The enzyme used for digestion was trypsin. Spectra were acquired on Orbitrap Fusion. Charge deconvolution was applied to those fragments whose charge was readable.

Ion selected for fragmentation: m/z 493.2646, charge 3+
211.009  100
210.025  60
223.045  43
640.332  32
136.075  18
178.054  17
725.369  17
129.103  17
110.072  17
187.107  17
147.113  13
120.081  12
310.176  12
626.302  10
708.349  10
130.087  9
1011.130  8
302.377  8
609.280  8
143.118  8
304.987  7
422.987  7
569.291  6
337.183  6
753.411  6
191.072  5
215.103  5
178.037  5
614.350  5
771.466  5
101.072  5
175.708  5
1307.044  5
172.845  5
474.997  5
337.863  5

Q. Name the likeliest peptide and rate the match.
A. QFHVNVIASATYK (99%)

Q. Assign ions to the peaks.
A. 147.113 = y1; 310.176 = y2; 569.291 = y5; 640.332 = y6; 753.411 = y7; 626.302 = b5; 725.369 = b6; 129.103 = y1-18; 130.087 = y1-17; 609.280 = b5-17; 708.349 = b6-17; 101.072 = a1; 110.072 = imm. H; 120.081 = imm. F; 136.075 = imm. Y

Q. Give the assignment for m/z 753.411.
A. m/z 753.411 is y7: the last 7 residues (IASATYK), charge 1+.

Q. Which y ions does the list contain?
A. y1, y2, y5, y6 and y7.

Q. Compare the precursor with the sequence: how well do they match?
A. Computed m/z 493.2648, giving -0.4 ppm error.